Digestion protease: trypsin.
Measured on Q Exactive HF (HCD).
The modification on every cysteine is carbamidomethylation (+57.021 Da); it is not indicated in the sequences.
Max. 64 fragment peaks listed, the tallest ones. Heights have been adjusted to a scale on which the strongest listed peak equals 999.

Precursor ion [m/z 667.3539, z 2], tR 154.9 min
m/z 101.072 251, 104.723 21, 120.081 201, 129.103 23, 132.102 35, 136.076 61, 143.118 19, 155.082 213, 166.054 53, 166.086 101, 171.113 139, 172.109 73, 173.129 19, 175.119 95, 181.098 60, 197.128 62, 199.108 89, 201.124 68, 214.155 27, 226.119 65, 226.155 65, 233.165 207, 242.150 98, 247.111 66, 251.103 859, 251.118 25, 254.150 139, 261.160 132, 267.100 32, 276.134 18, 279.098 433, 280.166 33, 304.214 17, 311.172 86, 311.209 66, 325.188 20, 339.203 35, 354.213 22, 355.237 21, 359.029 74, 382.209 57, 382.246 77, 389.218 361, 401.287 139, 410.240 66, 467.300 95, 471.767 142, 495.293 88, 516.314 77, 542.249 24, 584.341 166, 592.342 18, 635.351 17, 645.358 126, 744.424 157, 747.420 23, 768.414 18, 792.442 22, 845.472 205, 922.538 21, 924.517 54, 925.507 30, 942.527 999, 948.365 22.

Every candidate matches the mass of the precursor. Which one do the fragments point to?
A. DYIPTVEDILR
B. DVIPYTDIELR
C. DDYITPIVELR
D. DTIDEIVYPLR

A, which is DYIPTVEDILR. Matches among the b and y ions: 9 for A, 2 for B, 2 for C and 1 for D.

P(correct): 0.99
Marked peaks: 136.076 = immonium Y | 171.113 = PT-CO internal | 173.129 = TV-CO internal | 175.119 = y1 | 181.098 = PT-H2O internal | 199.108 = PT internal | 201.124 = TV internal | 251.103 = a2 | 279.098 = b2 | 401.287 = y3 | 471.767 = y8²⁺ | 516.314 = y4 | 542.249 = PTVED internal | 645.358 = y5 | 744.424 = y6 | 845.472 = y7 | 924.517 = y8-H2O | 925.507 = y8-NH3 | 942.527 = y8